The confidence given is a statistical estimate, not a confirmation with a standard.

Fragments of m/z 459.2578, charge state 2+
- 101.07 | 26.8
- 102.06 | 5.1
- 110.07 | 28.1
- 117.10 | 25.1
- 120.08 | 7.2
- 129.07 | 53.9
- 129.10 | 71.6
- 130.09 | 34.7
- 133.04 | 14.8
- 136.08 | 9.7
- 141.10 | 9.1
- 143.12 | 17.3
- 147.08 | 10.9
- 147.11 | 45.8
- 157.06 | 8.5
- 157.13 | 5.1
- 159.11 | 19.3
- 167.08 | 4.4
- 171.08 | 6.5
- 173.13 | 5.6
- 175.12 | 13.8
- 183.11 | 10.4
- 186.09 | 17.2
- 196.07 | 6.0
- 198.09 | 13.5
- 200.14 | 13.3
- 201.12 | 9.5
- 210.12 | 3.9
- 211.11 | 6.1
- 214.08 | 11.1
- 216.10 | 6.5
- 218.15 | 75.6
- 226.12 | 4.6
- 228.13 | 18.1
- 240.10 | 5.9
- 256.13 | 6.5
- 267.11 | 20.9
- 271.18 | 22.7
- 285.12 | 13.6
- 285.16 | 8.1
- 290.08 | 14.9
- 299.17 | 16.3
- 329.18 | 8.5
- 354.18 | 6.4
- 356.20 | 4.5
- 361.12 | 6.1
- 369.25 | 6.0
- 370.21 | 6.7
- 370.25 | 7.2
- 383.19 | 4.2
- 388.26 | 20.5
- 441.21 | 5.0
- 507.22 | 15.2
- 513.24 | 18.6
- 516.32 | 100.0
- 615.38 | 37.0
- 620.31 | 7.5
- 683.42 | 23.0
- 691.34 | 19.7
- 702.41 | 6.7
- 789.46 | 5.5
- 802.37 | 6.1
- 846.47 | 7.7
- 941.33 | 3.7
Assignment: AGSSVGAGIAK [99%]
Modified residues: none
Molecular formula: C38H68N12O14
Calculated mass: 916.4978 Da
Precursor error: +3.5 ppm
Matched intensity: 58%
Backbone bonds with an ion: 8 of 10
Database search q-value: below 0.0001
Observed mass: 916.501 Da
Order taken from the database: G6-A7, G8-I9
Labelled peaks:
| m/z | ion |
|---|---|
| 147.11 | y1 |
| 218.15 | y2 |
| 388.26 | y4 |
| 516.32 | y6 |
| 615.38 | y7 |
| 702.41 | y8 |
| 789.46 | y9 |
| 846.47 | y10 |
| 129.07 | b2 |
| 216.10 | b3 |
| 129.10 | y1-H2O |
| 130.09 | y1-NH3 |
| 200.14 | y2-H2O |
| 201.12 | y2-NH3 |
| 370.25 | y4-H2O |
| 198.09 | b3-H2O |
| 285.12 | b4-H2O |
| 441.21 | b6-H2O |
| 101.07 | a2 |
| 186.09 | internal GAG |
| 228.13 | internal VGA |
| 285.16 | internal VGAG |
| 299.17 | internal GAGI |

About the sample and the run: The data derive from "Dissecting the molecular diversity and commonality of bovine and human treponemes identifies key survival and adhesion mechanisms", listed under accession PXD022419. Sample conditions: material: cell pellet. Proteolysis: trypsin. The experiment used Q Exactive as its mass spectrometer.